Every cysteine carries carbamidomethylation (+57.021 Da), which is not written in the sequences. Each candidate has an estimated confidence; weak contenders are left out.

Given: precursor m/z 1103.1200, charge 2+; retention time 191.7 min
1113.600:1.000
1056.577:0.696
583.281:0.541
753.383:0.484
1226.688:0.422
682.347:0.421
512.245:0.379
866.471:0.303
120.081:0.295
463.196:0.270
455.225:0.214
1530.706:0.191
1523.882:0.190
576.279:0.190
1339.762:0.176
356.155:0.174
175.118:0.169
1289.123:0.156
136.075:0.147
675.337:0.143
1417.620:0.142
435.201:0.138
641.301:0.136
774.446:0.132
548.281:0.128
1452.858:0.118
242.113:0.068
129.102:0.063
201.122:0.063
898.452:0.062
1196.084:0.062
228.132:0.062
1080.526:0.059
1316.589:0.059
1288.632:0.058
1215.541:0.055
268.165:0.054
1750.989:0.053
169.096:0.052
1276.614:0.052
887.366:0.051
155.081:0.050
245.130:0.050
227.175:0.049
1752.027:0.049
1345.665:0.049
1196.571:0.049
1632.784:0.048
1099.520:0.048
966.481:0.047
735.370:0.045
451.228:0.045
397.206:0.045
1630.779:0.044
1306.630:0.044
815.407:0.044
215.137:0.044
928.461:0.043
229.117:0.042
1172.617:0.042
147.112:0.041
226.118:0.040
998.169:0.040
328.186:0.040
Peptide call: [Carbamyl]-PTGGVGAVALLIGPNAPLIFER [high, 99%]
Modified residues: carbamylation on the N-terminus
Elemental formula: C101H165N27O28
Monoisotopic mass: 2204.2317 Da
Bond coverage: 14 of 21
Taxon: Homo sapiens
Measured neutral mass: 2204.225 Da
Explained peaks: 175.118 [y1], 451.228 [y3], 774.446 [y6], 1056.577 [y9], 1113.600 [y10], 1226.688 [y11], 1339.762 [y12], 1452.858 [y13], 1523.882 [y14], 242.113 [b2], 356.155 [b4], 455.225 [b5], 512.245 [b6], 583.281 [b7], 682.347 [b8], 753.383 [b9], 866.471 [b10], 735.370 [b9-H2O], 155.081 [int GP], 169.096 [int AP], 227.175 [int LL], 228.132 [int VGA], 268.165 [int IGP], 120.081 [imm(F)]

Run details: Taxonomy: Homo sapiens. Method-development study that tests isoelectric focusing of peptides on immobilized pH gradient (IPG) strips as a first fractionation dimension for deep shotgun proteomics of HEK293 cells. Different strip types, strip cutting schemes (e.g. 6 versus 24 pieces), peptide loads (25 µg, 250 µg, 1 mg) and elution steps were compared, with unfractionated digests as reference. Recorded for this sample: run type: fraction series; strain: HEK293; material: cells; dose: 1 mg peptide; fraction: 01. enzyme=trypsin. Spectra were acquired by HCD fragmentation.